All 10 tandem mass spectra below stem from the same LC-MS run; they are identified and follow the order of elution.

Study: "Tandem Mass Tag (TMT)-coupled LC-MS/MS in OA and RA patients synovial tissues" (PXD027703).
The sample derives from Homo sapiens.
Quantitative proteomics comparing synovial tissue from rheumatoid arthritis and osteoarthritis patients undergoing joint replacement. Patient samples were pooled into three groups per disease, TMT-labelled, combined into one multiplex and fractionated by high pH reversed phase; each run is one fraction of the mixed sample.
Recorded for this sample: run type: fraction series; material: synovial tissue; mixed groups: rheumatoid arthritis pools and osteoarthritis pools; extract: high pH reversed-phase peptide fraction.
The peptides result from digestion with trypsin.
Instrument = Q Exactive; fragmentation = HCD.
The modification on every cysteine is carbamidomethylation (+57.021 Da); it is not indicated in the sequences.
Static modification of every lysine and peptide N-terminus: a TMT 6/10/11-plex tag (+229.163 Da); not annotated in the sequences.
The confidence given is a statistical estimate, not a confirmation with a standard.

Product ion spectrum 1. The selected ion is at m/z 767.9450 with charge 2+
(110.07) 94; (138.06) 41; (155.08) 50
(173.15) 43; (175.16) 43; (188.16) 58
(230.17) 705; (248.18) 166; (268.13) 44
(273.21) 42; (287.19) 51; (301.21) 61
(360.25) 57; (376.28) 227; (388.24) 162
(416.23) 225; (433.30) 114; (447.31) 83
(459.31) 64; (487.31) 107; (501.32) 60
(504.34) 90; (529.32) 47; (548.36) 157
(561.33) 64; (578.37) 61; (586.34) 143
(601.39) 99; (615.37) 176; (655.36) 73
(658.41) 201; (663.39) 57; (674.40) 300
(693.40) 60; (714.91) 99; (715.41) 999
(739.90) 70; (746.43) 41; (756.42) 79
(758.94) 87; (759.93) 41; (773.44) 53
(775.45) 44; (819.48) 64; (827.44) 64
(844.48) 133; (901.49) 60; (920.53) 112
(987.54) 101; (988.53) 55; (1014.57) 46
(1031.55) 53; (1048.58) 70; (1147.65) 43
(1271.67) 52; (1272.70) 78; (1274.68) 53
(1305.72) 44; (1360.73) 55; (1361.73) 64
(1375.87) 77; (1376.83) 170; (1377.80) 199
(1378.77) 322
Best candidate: GTVQTGVDTAK 99%
Identified fragments:
y1+ 376.28
y2+ 447.31
y3+ 548.36
y4+ 663.39
y6+ 819.48
y7+ 920.53
y8+ 1048.58
y9+ 1147.65
b1+ 287.19
b2+ 388.24
b3+ 487.31
b4+ 615.37
b6+ 773.44
b8+ 987.54
y8-NH3+ 1031.55
b6-NH3+ 756.42
a2+ 360.25
a3+ 459.31
p-H2O++ 758.94
whole tag 230.17

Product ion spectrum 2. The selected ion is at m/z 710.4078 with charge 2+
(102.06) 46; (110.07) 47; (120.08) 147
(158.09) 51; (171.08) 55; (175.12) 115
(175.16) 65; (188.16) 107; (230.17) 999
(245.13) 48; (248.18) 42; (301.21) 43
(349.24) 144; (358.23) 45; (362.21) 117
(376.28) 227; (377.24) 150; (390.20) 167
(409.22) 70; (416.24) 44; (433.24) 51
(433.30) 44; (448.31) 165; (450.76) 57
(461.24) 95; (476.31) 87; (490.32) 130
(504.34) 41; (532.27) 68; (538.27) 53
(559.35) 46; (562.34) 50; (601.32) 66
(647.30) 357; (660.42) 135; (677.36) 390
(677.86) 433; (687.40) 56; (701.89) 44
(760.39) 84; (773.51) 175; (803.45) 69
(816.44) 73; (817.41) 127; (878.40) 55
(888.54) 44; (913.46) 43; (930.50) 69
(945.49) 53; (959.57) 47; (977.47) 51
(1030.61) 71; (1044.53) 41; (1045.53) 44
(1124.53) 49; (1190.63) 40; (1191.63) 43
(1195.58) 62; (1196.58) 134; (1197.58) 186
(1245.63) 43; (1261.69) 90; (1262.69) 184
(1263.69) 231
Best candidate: CAADLGLNK 99%
Identified fragments:
y1+ 376.28
y2+ 490.32
y4+ 660.42
y5+ 773.51
y6+ 888.54
y7+ 959.57
y8+ 1030.61
b1+ 390.20
b2+ 461.24
b3+ 532.27
b4+ 647.30
b5+ 760.39
b6+ 817.41
b7+ 930.50
b8+ 1044.53
a1+ 362.21
a2+ 433.24
p-NH3++ 701.89
whole tag 230.17
b8+ 13C 1045.53

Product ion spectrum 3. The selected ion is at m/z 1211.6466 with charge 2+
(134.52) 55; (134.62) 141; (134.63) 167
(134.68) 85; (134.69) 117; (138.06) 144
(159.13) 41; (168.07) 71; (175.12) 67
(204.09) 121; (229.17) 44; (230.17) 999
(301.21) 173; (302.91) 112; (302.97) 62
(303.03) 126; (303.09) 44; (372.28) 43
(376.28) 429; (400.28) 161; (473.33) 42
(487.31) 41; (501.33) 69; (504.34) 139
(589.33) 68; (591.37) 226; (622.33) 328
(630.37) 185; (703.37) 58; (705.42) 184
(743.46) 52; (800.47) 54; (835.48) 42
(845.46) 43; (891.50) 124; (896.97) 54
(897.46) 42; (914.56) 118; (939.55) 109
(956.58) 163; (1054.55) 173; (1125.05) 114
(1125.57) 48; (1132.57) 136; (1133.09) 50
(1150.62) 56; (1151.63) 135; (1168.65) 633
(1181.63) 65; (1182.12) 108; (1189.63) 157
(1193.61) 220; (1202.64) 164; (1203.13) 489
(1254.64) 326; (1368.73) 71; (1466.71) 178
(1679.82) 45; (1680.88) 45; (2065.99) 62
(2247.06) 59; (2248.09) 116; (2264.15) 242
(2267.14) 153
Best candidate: AVTELGRPDAEYWNSQK 99%
Identified fragments:
y1+ 376.28
y2+ 504.34
y3+ 591.37
y4+ 705.42
y5+ 891.50
y6+ 1054.55
y8+ 1254.64
y10+ 1466.71
y12+ 1679.82
y13++ 896.97
b1+ 301.21
b2+ 400.28
b3+ 501.33
b4+ 630.37
b5+ 743.46
b6+ 800.47
b7+ 956.58
b9+ 1168.65
b11+ 1368.73
y2-NH3+ 487.31
b7-NH3+ 939.55
b9-H2O+ 1150.62
b9-NH3+ 1151.63
a2+ 372.28
a3+ 473.33
p-H2O++ 1202.64
p-NH3++ 1203.13
whole tag 230.17

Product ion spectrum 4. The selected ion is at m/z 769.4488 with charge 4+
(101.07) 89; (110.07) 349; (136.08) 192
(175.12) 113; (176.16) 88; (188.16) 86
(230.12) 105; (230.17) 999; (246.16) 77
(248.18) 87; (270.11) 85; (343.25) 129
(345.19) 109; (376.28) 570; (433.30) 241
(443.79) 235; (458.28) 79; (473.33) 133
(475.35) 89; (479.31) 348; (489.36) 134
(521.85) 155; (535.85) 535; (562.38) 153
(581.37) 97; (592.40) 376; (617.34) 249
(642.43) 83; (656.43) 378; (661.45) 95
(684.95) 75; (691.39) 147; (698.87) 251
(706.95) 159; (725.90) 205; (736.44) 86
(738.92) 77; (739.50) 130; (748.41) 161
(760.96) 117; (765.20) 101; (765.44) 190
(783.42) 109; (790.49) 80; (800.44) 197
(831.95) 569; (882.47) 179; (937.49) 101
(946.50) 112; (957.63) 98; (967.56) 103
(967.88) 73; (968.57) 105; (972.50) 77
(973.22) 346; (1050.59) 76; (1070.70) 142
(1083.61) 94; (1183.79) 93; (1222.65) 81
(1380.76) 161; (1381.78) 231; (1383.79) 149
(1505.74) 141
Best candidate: LKGEALLQTPDCEIKEEGK 99%
Identified fragments:
y1+ 376.28
y2+ 433.30
y4+ 691.39
y6++ 581.37
y8++ 725.90
y9++ 783.42
y10++ 831.95
y11++ 882.47
y12++ 946.50
b1+ 343.25
b4++ 443.79
b5++ 479.31
b6+ 1070.70
b6++ 535.85
b7+ 1183.79
b7++ 592.40
b8++ 656.43
b9++ 706.95
y12-H2O++ 937.49
y14-H2O++ 1050.59
p-NH3++++ 765.20
internal QT 230.12
internal PDCEIK 972.50
immonium Q 101.07
whole tag 230.17

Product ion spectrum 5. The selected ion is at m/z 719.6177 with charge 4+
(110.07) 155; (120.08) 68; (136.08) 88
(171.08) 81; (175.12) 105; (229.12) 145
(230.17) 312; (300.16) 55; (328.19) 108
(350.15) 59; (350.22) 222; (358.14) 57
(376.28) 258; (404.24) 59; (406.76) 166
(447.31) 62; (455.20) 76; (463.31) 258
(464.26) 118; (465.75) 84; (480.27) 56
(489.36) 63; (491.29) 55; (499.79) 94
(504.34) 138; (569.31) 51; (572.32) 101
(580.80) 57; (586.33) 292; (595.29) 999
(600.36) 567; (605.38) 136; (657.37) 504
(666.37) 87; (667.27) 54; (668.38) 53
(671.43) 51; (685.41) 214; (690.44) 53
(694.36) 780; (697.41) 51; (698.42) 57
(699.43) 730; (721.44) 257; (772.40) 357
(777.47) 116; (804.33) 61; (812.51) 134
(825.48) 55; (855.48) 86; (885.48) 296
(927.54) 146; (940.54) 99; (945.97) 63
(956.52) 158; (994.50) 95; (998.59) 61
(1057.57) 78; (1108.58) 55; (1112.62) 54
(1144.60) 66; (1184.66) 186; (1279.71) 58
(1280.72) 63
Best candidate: SYDVPPPPMEPDHPFYSNISK 99%
Identified fragments:
y1+ 376.28
y2+ 463.31
y4+ 690.44
y5+ 777.47
y6+ 940.54
y8+ 1184.66
y14++ 945.97
y15++ 994.50
b2+ 480.27
b3+ 595.29
b4+ 694.36
a4+ 666.37
internal PDH 350.15
internal PME 358.14
internal PPME 455.20
internal PPMEPD 667.27
immonium H 110.07
immonium F 120.08
immonium Y 136.08
whole tag 230.17

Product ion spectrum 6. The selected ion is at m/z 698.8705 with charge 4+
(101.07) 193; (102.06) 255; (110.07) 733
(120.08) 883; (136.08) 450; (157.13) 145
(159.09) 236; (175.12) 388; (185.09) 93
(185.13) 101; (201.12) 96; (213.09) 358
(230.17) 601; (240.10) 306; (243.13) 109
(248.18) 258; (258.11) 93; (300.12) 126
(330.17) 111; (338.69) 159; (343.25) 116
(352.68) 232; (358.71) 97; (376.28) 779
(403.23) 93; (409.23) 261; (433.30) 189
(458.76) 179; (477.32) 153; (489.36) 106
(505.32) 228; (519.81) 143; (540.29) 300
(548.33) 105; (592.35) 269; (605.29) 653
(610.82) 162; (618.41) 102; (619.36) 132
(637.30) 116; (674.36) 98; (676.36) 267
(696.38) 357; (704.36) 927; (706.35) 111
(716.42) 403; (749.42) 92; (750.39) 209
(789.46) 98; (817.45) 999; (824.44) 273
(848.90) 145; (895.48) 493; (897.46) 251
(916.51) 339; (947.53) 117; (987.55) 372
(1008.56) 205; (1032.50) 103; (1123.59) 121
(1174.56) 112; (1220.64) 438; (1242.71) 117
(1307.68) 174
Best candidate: TCNVLVALEQQSPDIAQGVHLDR 99%
Identified fragments:
y1+ 175.12
y3+ 403.23
y4+ 540.29
y6+ 696.38
y7+ 824.44
y8+ 895.48
y9+ 1008.56
y10+ 1123.59
y11+ 1220.64
y11++ 610.82
y12+ 1307.68
b3+ 605.29
b4+ 704.36
b5+ 817.45
b6+ 916.51
b7+ 987.55
a4+ 676.36
a5+ 789.46
internal AL-CO 157.13
internal SP 185.09
internal AL 185.13
internal PD 213.09
internal EQ-H2O 240.10
internal LE 243.13
internal EQ 258.11
internal SPD 300.12
immonium Q 101.07
immonium E 102.06
immonium H 110.07
whole tag 230.17

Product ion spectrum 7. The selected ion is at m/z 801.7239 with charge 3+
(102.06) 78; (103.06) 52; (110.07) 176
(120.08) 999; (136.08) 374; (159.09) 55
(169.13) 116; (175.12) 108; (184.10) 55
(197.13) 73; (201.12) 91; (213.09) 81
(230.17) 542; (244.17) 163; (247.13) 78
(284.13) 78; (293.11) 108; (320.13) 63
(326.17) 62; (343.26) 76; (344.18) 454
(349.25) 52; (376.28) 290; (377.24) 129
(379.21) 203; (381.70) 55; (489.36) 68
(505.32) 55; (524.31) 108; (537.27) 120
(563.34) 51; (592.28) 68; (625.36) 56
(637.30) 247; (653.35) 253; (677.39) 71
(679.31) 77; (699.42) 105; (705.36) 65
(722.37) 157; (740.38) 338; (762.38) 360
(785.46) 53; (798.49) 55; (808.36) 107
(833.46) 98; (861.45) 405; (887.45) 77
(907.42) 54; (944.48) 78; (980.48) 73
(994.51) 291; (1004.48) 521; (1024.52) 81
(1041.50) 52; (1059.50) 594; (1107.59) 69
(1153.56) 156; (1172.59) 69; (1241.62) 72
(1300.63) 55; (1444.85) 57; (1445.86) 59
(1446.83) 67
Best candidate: FCPAGVYEFVPVEQGDGFR 90%
Identified fragments:
y1+ 175.12
y3+ 379.21
y6+ 679.31
y7+ 808.36
y8+ 907.42
y9+ 1004.48
b1+ 377.24
b2+ 537.27
b4+ 705.36
b5+ 762.38
b6+ 861.45
b7+ 1024.52
b8+ 1153.56
b9+ 1300.63
a1+ 349.25
a6+ 833.46
internal DGF 320.13
internal PVE 326.17
immonium E 102.06
immonium F 120.08
immonium Y 136.08
whole tag 230.17

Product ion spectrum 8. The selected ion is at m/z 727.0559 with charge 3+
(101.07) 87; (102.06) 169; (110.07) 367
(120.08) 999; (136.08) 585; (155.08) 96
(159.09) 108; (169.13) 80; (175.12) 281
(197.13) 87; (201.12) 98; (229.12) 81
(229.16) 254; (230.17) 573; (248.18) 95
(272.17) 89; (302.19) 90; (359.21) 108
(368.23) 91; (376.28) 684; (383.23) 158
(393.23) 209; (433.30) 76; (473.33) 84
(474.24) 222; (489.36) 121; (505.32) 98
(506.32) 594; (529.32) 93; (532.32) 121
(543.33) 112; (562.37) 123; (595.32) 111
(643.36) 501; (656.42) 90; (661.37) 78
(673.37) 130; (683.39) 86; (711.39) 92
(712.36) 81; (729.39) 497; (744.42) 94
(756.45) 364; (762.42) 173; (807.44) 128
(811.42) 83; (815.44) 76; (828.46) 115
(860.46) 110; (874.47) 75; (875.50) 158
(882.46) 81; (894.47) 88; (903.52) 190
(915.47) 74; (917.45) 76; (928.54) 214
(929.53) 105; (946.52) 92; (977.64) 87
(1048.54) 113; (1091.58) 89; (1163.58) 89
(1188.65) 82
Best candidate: EGINIFLDGYVPTENLR 90%
Identified fragments:
y1+ 175.12
y6+ 729.39
y7+ 828.46
y9+ 1048.54
y10+ 1163.58
y12++ 712.36
b1+ 359.21
b3+ 529.32
b4+ 643.36
b5+ 756.45
b6+ 903.52
b9+ 1188.65
y6-H2O+ 711.39
y7-NH3+ 811.42
immonium E 102.06
immonium F 120.08
immonium Y 136.08
whole tag 230.17

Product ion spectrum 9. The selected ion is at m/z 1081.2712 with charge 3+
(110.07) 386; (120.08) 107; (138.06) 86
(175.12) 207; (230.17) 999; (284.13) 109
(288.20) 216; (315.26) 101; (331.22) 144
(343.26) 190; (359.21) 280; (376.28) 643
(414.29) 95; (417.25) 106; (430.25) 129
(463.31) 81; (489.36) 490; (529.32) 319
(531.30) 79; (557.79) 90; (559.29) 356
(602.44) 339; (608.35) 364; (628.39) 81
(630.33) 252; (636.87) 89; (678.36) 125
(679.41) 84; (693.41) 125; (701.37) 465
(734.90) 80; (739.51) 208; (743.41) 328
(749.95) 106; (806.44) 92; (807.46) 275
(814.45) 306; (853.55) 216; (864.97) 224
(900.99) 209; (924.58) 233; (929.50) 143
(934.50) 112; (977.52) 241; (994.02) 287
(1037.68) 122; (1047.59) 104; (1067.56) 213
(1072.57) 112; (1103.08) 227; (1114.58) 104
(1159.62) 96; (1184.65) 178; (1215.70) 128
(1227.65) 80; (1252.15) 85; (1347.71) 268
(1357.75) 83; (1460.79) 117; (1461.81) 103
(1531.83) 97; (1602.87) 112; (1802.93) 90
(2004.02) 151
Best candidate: LADVDKDGLLDDEEFALANHLIK 99%
Identified fragments:
y1+ 376.28
y2+ 489.36
y3+ 602.44
y4+ 739.51
y5+ 853.55
y6+ 924.58
y7+ 1037.68
b1+ 343.26
b2+ 414.29
b3+ 529.32
b4+ 628.39
b5+ 743.41
b7+ 1215.70
b7++ 608.35
b8++ 636.87
b9++ 693.41
b10++ 749.95
b11++ 807.46
b12++ 864.97
b13++ 929.50
b14++ 994.02
b15++ 1067.56
b16++ 1103.08
b17++ 1159.62
b19++ 1252.15
y12-NH3++ 806.44
a1+ 315.26
immonium H 110.07
immonium F 120.08
whole tag 230.17

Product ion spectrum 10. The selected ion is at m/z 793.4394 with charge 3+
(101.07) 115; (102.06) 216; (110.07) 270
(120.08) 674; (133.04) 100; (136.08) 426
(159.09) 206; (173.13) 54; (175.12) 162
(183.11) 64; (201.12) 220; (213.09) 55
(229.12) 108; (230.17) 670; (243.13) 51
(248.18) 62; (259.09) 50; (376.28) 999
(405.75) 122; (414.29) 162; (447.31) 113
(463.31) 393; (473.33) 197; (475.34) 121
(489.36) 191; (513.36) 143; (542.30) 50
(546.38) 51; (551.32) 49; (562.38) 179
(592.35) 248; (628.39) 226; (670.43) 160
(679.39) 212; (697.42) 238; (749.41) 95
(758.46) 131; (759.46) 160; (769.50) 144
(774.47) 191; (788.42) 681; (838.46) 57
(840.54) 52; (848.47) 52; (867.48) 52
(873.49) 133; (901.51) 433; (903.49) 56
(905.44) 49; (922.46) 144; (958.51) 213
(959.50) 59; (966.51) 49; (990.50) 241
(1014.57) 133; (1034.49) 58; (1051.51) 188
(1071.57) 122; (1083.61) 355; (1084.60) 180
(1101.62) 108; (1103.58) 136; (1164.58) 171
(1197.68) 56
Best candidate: AIVDCIISIIEENSESK 99%
Identified fragments:
y1+ 376.28
y2+ 463.31
y3+ 592.35
y4+ 679.39
y6+ 922.46
y7+ 1051.51
y8+ 1164.58
b2+ 414.29
b3+ 513.36
b4+ 628.39
b5+ 788.42
b6+ 901.51
b8+ 1101.62
y6-NH3+ 905.44
y7-NH3+ 1034.49
b8-H2O+ 1083.61
immonium E 102.06
immonium C(cam) 133.04
whole tag 230.17